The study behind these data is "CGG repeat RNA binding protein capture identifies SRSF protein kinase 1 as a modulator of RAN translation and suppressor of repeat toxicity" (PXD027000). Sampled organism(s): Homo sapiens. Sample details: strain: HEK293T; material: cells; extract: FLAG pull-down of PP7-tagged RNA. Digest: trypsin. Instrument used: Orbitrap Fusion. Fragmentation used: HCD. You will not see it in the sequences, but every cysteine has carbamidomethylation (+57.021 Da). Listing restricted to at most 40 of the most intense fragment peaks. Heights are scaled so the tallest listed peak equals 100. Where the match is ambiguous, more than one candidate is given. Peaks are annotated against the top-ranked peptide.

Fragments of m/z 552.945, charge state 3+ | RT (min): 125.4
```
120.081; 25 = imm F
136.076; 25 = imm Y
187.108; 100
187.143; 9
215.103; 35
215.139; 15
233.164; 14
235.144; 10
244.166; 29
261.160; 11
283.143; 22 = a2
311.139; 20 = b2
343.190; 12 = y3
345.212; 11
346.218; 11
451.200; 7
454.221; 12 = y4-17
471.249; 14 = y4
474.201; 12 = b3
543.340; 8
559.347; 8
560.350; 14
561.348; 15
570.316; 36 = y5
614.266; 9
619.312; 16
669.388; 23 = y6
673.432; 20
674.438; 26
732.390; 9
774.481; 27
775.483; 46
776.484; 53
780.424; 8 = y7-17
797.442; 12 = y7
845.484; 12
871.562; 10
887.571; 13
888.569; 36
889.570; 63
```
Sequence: YFYVSAEQVVQGMK[Label:13C(6)15N(2)]
How sure: 0.99
Modified residues: a heavy SILAC label on K14 | Molecular formula: C70[13C]6H113N15[15N]2O22S | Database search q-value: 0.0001 | Observed mass: 1655.813 Da | Order taken from the database: Y1-F2, V4-E7, G12-K14